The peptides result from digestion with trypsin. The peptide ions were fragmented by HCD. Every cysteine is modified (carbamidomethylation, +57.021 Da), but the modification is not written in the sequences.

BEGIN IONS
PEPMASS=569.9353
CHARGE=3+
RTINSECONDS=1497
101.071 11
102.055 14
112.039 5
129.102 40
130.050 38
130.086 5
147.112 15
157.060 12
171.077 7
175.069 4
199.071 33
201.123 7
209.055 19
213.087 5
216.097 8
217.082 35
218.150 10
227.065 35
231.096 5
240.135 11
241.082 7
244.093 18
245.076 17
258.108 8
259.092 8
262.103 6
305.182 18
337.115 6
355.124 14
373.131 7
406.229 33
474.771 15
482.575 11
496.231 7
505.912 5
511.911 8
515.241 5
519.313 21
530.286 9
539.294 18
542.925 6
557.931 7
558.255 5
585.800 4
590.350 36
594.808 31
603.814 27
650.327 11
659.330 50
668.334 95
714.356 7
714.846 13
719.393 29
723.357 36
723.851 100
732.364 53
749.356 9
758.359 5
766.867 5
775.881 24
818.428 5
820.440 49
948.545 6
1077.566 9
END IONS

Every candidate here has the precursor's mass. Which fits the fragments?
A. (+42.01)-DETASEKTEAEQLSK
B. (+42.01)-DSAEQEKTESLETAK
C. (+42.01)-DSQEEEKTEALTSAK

The answer is C. Matching the b and y ions to the spectrum gives 2 for A, 5 for B and 16 for C.

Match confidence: 99%
What each peak is:
  147.112 y1+ +K
  218.150 y2+ +A
  305.182 y3+ +S
  406.229 y4+ +T
  519.313 y5+ +L
  590.350 y6+ +A
  719.393 y7+ +E
  820.440 y8+ +T
  474.771 y9++ +K
  539.294 y10++ +E
  603.814 y11++ +E
  668.334 y12++ +E
  732.364 y13++ +Q
  775.881 y14++ +S
  245.076 b2+ +(+42.01)-DS
  373.131 b3+ +Q
  129.102 y1-H2O+
  130.086 y1-NH3+
  201.123 y2-NH3+
  530.286 y10-H2O++
  594.808 y11-H2O++
  659.330 y12-H2O++
  723.357 y13-H2O++
  723.851 y13-NH3++
  766.867 y14-H2O++
  227.065 b2-H2O+
  355.124 b3-H2O+
  130.050 a1+
  217.082 a2+
  213.087 internal TE-H2O
  216.097 internal SQ
  231.096 internal TE
  241.082 internal EE-H2O
  258.108 internal QE
  259.092 internal EE
  101.071 imm Q
  102.055 imm E